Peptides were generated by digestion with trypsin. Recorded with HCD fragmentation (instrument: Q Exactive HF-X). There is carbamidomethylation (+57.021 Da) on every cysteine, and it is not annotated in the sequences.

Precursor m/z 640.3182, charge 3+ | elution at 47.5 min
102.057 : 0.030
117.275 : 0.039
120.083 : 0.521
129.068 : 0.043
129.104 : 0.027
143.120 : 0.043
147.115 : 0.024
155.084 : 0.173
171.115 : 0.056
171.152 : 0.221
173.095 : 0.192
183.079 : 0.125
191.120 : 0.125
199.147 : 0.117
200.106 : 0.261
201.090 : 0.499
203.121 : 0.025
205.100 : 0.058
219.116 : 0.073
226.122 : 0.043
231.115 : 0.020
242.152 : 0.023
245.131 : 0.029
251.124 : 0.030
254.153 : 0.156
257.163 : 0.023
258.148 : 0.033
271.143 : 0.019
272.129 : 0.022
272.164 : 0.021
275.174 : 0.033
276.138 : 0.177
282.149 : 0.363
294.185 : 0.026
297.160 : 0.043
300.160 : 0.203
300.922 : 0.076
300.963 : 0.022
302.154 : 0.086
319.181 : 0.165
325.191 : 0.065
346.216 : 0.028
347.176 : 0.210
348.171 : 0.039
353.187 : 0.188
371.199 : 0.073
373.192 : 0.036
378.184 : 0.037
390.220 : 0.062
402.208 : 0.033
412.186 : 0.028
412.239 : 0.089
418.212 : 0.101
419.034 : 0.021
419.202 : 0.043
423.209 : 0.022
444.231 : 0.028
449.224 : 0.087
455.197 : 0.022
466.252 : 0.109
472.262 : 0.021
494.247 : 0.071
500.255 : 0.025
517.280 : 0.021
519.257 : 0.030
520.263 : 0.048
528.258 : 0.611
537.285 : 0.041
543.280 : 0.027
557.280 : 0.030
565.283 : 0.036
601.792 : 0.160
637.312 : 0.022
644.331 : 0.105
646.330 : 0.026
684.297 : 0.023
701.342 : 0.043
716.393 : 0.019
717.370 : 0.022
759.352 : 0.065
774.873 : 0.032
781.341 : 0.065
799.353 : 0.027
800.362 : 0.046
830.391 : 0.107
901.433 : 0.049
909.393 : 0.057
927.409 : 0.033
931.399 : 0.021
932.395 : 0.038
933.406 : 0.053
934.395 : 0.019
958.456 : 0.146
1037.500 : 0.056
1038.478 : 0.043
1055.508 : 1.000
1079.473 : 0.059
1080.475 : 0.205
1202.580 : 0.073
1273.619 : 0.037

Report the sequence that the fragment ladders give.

Neutral mass 1917.933 Da (precursor m/z 640.3182, 3+).

y series, C-terminal end first, starting from the mass of water plus a proton (19.018):
y1 147.115: +128.097 = K
y2 275.174: +128.059 = Q
y3 412.239: +137.065 = H
y4 543.280: +131.041 = M
y5 644.331: +101.051 = T
y6 759.352: +115.021 = D
y7 830.391: +71.039 = A
y8 901.433: +71.042 = A
y9 958.456: +57.023 = G
y10 1055.508: +97.052 = P
y11 1202.580: +147.072 = F
y12 1273.619: +71.039 = A
Subtract the last y ion from the whole peptide (MH+): 645.32 = a gap that this step does not resolve

b series, read from the N-terminus, beginning at a proton (1.007):
b2 201.090: +200.083 = a gap, perhaps A + E
b3 300.160: +99.070 = V
b4 371.199: +71.039 = A
b 646.330: +275.131 = a gap, perhaps F + Q, or K + M(+15.99)
b 717.370: +71.040 = A

Putting the steps together: [gap 200.083]VA[gap 275.131]AFPGAADTMHQK. This is not a full sequence.

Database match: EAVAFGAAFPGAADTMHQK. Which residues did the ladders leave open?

EA accounts for the 200.083 gap (calc. 200.080).
FGA accounts for the 275.131 gap (calc. 275.127).
Total: 1917.904 Da calculated, 1917.933 Da from the precursor.

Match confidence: 0.99
Peak identities:
102.06: a1
120.08: immonium F
129.07: GA internal
129.10: y1-H2O
143.12: AV-CO internal
147.12: y1
155.08: PG internal
171.12: AV internal
173.10: a2
183.08: b2-H2O
191.12: AF-CO internal
200.11: GAA internal
201.09: b2
205.10: FG internal
219.12: AF internal
226.12: PGA internal
242.15: AVA internal
245.13: FP internal
257.16: y2-H2O
258.15: y2-NH3
272.16: a3
275.17: y2
276.14: AFG internal
282.15: b3-H2O
297.16: PGAA internal
300.16: b3
302.15: FPG internal
347.18: AFGA internal
353.19: b4-H2O
371.20: b4
373.19: AFPG internal
412.19: PGAAD internal
412.24: y3
500.26: b5-H2O
519.26: y10-H2O 2+
528.26: y10 2+
543.28: y4
557.28: b6-H2O
601.79: y11 2+
637.31: y12 2+
644.33: y5
646.33: b7
701.34: y14 2+
717.37: b8
759.35: y6
774.87: y15 2+
830.39: y7
901.43: y8
958.46: y9
1037.50: y10-H2O
1038.48: y10-NH3
1055.51: y10
1202.58: y11
1273.62: y12